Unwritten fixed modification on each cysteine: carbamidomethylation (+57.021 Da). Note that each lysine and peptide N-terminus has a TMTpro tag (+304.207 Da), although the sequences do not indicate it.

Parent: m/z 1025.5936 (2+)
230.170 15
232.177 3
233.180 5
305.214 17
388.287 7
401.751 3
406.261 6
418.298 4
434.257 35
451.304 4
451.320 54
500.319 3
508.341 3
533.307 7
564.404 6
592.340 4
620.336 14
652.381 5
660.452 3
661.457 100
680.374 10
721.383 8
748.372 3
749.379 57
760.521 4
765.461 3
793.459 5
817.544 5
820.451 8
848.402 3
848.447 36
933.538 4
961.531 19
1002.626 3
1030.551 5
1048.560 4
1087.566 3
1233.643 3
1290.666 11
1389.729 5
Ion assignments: {"tag ion": 305.214, "a1": 406.261, "b1": 434.257, "y1": 451.320, "y2": 564.404, "a2": 592.340, "b2": 620.336, "y3": 661.457, "a3": 721.383, "b3": 749.379, "y4": 760.521, "y5": 817.544, "a4": 820.451, "b4": 848.447, "a5": 933.538, "b5": 961.531, "y7": 1002.626, "b6-H2O": 1030.551, "b6": 1048.560, "b7-H2O": 1087.566, "b8": 1233.643, "b9": 1290.666, "b10": 1389.729}
Matches:
  EWEVLSGQGVPLK (prob. 0.99)
Modified residues: only the fixed ones
Formula: C82[13C]14H154N18[15N]4O26
Theoretical neutral mass: 2049.1756 Da
Precursor error: -1.4 ppm
Observed mass: 2049.173 Da

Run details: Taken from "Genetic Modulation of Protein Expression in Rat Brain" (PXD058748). Material from Rattus norvegicus was analysed. The sample: material: whole brain. The proteins had been digested by trypsin. Which instrument and fragmentation? Orbitrap Fusion and HCD.